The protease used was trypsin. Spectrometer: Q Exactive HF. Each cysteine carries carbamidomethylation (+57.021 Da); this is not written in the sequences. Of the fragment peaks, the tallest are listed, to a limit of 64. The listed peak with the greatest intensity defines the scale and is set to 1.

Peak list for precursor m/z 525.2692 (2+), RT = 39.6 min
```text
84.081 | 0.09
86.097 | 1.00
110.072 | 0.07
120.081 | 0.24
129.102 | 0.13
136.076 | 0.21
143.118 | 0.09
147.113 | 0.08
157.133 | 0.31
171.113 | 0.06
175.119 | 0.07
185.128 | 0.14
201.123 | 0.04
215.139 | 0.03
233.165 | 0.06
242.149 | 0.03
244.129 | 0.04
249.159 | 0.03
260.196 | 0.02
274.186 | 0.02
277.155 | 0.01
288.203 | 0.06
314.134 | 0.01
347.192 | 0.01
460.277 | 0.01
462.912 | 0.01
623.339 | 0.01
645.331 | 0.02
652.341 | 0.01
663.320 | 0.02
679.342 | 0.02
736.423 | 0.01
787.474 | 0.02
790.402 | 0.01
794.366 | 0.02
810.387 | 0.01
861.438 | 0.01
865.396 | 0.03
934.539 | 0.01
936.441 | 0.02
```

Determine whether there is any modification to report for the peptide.
No.

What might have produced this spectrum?
LAADFEDLR - 99%

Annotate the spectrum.
- y1 +R, 175.119
- y2 +L, 288.203
- y5 +FED, 679.342
- y6 +D, 794.366
- y7 +A, 865.396
- y8 +A, 936.441
- b2 +LA, 185.128
- a2, 157.133
- immonium L/I, 86.097
- immonium F, 120.081

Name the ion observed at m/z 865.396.
The peak at m/z 865.396 is assigned to y7, which represents the last 7 residues (ADFEDLR), charge 1+.

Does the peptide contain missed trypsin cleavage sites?
No site was missed.

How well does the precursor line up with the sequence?
Computed m/z 525.2667, giving +4.7 ppm error.

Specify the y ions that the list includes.
y1, y2, y5, y6, y7 and y8.